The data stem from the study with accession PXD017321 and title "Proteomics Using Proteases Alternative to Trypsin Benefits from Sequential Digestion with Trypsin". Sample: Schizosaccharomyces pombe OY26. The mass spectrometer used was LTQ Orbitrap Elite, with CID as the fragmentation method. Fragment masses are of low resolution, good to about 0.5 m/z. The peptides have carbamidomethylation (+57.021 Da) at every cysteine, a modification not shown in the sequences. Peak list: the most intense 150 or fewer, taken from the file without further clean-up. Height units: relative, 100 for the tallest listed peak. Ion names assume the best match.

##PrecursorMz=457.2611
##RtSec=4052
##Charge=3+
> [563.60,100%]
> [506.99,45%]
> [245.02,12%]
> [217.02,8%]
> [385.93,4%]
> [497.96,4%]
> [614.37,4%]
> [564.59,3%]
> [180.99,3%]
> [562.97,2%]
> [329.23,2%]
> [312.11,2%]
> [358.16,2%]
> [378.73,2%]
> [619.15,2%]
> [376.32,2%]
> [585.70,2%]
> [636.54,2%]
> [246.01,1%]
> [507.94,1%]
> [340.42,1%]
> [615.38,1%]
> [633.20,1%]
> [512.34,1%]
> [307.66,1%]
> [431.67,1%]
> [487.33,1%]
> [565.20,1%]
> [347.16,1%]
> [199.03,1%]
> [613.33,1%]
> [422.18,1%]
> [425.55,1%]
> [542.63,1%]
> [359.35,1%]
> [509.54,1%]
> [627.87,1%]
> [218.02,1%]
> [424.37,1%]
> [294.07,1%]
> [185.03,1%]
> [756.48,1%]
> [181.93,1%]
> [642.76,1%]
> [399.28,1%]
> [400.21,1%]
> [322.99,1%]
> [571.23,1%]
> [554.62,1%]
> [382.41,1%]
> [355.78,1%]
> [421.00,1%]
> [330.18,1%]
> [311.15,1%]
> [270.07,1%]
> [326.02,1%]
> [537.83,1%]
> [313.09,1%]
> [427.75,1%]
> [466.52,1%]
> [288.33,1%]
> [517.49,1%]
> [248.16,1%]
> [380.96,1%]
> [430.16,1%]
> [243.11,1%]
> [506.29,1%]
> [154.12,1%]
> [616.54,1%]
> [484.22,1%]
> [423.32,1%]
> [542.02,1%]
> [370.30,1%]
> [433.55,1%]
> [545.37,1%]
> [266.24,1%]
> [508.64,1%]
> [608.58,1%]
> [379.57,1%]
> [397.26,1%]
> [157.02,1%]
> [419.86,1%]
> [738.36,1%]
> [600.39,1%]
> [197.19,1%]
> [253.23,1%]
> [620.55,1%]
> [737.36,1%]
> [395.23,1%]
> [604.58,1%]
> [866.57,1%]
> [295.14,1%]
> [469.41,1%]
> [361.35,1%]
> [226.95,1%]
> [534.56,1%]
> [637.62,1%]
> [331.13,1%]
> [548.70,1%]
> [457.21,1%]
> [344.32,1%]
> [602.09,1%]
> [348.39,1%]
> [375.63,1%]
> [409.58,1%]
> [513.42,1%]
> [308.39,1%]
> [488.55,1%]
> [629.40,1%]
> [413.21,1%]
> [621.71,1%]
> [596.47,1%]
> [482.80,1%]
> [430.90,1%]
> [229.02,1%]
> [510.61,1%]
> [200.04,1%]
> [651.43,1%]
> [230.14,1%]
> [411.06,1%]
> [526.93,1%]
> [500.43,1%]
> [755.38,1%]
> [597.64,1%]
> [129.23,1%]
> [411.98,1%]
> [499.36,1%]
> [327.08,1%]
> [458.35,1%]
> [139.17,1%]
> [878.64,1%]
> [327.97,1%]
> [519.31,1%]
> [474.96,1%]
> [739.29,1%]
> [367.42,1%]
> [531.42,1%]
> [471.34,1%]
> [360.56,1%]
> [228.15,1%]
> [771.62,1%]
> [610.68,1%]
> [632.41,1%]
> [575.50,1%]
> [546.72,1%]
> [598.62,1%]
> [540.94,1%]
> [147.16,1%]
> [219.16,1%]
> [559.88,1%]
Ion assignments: 614.37 [y6] | 385.93 [y7^2] | 506.99 [y9^2] | 563.60 [y10^2] | 245.02 [b2] | 358.16 [b3] | 378.73 [b6^2] | 329.23 [y3-H2O] | 497.96 [y9-H2O^2] | 217.02 [a2] | 615.38 [y6 iso1]
Candidates:
- DEIEIRPGIVTK (prob. 99%)
Mods: none | Calculated mass: 1368.7613 Da | Intensity explained: 72% | Protein match: Eukaryotic translation initiation factor 2 subunit gamma (tif213, Q09130) | Measured neutral mass: 1368.761 Da | Order taken from the database: D1-E2, E4-I5, P7-K12